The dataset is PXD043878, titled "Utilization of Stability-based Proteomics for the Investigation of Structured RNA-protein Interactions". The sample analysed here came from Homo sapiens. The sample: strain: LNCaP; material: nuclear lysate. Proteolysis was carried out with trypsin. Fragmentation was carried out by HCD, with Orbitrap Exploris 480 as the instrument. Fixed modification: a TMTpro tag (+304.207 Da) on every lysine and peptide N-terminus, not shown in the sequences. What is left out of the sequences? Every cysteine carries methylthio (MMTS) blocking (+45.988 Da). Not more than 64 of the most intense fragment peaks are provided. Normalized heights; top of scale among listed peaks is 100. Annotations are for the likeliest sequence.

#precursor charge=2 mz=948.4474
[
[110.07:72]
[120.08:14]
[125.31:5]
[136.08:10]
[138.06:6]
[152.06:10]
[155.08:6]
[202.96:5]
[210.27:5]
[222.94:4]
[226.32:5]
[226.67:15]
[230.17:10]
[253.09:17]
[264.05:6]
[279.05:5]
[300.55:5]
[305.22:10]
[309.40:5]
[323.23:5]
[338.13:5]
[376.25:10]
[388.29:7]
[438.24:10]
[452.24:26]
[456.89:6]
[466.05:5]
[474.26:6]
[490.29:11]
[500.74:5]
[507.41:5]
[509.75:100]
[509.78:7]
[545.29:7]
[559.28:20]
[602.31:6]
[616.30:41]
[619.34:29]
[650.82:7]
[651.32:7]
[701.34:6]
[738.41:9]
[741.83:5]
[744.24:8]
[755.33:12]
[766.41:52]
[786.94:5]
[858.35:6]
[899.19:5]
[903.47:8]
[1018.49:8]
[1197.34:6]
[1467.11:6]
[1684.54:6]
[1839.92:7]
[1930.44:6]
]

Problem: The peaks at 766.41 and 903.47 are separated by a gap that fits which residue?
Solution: The separation is 137.06, consistent with histidine (H) at residue mass 137.06.

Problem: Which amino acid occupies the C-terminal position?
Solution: Valine, V.

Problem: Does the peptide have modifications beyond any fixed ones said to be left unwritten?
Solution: Negative.

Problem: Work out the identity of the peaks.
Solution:
b1: 376.25
b2: 490.29
b3: 619.34
b4: 766.41
b5: 903.47
b6: 1018.49
b7++: 559.28
b8++: 616.30
b10++: 755.33
b3-NH3: 602.31
a4: 738.41
internal HD: 253.09
internal NC: 264.05
internal CE: 279.05
imm H: 110.07
imm F: 120.08
intact tag: 305.22

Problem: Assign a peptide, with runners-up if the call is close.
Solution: ANEFHDVNCEVVAV - very high

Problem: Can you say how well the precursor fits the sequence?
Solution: Theory gives m/z 948.4512; the error is then -4.0 ppm.